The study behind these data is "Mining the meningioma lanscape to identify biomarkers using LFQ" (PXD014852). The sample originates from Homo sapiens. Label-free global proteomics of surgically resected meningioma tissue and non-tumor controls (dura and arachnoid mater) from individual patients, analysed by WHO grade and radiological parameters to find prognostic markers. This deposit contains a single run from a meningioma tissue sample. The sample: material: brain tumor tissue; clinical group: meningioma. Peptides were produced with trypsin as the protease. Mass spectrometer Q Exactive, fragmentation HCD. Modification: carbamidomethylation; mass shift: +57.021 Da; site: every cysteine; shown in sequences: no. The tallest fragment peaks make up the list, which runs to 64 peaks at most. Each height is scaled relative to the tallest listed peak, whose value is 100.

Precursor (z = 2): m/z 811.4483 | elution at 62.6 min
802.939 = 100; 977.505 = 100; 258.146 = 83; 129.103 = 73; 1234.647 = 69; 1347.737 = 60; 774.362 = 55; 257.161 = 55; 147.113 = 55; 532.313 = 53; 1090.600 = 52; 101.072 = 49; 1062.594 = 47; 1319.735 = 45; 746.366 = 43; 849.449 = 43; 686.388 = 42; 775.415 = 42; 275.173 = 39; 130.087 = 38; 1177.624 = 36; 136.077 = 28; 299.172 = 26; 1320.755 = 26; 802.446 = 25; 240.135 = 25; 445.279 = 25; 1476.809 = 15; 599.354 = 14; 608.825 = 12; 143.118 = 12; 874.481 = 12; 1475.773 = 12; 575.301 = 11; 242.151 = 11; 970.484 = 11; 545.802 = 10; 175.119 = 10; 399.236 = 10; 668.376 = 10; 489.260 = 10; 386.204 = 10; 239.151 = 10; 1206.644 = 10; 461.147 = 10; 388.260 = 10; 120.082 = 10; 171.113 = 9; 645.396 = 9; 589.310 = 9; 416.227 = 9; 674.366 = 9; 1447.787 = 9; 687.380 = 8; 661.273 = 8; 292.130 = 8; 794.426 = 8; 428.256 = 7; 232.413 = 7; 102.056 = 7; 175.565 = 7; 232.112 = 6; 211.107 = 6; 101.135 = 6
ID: RLESLSYQLSGLQK
Conf.: very high, 99%
Lower-ranked matches: n/a
Formula: C71H120N20O23 | Calculated mass: 1620.8835 Da | Precursor error: -0.9 ppm | Backbone bonds with an ion: 10 of 13 | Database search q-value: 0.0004 | Protein match: Lamin-B2 (LMNB2, Q03252) | Protein's organism: Homo sapiens | Neutral mass: 1620.882 Da | Cleavage: one end was not made by the enzyme | Order taken from the database: R1-E3, S4-L5
Annotated peaks: 101.072 Imm-Q; 102.056 Imm-E; 129.103 y1-H2O; 130.087 y1-NH3; 136.077 Imm-Y; 143.118 int GL-CO; 147.113 y1; 171.113 int GL; 242.151 int QL; 257.161 y2-H2O; 258.146 y2-NH3; 275.173 y2; 292.130 int YQ; 299.172 int GLQ; 386.204 int QLSG; 388.260 y3; 399.236 b3; 416.227 b7-H2O++; 428.256 y4-NH3; 445.279 y4; 489.260 b8++; 532.313 y5; 545.802 b9++; 589.310 b10++; 599.354 b5; 608.825 b11-H2O++; 645.396 y6; 668.376 b6-H2O; 674.366 b12++; 686.388 b6; 802.446 precursor-H2O++; 802.939 precursor-NH3++; 849.449 b7; 977.505 b8; 1062.594 a9; 1090.600 b9; 1177.624 b10; 1206.644 y11-NH3; 1234.647 b11; 1319.735 a12; 1347.737 b12; 1447.787 y13-H2O; 1475.773 b13